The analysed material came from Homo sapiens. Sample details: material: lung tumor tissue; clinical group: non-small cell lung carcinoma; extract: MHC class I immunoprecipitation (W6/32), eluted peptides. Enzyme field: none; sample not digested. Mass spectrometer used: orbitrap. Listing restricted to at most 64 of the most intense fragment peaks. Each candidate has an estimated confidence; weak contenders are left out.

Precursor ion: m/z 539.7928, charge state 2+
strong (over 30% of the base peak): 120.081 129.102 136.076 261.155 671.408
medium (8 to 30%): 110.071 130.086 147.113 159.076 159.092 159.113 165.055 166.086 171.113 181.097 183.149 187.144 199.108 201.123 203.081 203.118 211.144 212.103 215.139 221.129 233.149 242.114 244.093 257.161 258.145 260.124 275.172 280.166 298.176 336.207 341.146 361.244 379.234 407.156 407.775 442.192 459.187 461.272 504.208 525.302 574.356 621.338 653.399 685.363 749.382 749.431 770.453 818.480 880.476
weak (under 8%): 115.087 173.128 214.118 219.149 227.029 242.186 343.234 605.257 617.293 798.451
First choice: TPNEYIKTL
Chance of being right: 99%
Calculated mass: 1077.5706 Da; Error: +0.4 ppm; Backbone bonds with an ion: 5 of 8; Order taken from the database: T1-P2, N3-E4, T8-L9
Fragment ions:
y2	233.149
y3	361.244
y7	880.476
b2	199.108
b4	442.192
b5	605.257
y2-H2O	215.139
y3-H2O	343.234
b2-H2O	181.097
a2	171.113
immonium Y	136.076